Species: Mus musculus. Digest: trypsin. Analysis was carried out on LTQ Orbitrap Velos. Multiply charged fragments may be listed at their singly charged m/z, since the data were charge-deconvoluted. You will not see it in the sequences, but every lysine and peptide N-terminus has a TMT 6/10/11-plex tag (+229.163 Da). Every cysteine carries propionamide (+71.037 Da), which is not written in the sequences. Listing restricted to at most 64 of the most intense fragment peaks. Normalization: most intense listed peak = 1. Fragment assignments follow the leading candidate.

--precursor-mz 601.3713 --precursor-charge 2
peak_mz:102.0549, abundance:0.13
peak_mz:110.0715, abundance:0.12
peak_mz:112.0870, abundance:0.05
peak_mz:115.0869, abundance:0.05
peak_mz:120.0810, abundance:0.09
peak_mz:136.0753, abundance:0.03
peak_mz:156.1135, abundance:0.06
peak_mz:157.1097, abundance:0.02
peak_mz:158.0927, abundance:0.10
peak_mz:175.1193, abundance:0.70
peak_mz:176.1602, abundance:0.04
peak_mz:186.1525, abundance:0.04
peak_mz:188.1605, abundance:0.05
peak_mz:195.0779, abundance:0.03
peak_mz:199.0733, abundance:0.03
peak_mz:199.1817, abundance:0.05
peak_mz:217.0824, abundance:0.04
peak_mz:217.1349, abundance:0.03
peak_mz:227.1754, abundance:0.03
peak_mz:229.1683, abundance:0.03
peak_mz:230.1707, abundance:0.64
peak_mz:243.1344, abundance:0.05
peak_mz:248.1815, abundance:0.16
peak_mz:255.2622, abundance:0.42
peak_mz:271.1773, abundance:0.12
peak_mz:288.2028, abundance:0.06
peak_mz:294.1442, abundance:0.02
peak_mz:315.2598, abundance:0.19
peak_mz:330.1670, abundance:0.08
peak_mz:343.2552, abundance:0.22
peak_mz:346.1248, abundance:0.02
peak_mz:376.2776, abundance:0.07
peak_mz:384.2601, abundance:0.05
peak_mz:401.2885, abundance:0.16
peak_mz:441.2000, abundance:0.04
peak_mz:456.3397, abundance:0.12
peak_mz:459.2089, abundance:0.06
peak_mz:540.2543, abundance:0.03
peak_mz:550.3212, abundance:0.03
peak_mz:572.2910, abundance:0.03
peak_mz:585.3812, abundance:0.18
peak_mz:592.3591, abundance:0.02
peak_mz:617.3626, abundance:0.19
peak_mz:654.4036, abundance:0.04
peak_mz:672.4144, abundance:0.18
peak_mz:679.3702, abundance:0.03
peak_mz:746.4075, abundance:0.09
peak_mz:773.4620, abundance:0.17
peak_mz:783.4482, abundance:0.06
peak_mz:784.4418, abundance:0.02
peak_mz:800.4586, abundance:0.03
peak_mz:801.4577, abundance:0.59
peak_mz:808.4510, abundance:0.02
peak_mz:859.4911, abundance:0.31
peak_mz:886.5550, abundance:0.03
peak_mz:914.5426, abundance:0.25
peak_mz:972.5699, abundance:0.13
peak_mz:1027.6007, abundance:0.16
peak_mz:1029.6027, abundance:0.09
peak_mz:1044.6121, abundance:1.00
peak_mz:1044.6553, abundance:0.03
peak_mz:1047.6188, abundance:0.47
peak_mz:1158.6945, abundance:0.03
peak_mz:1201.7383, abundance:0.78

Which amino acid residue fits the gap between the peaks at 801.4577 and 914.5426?
Spacing 113.0849 -> leucine or isoleucine (L/I), residue mass 113.0841.

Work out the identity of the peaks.
175.1193 -> y1, 288.2028 -> y2, 401.2885 -> y3, 617.3626 -> y5, 746.4075 -> y6, 859.4911 -> y7, 343.2552 -> b1, 456.3397 -> b2, 585.3812 -> b3, 672.4144 -> b4, 801.4577 -> b5, 914.5426 -> b6, 157.1097 -> y1-H2O, 158.0927 -> y1-NH3, 271.1773 -> y2-NH3, 384.2601 -> y3-NH3, 654.4036 -> b4-H2O, 783.4482 -> b5-H2O, 315.2598 -> a1, 773.4620 -> a5, 1201.7383 -> precursor, 330.1670 -> int(LES), 346.1248 -> int(ESE), 459.2089 -> int(LESE), 102.0549 -> Imm-E, 112.0870 -> Imm-R-NH3, 230.1707 -> tag ion

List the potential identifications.
ILESELLR, 99%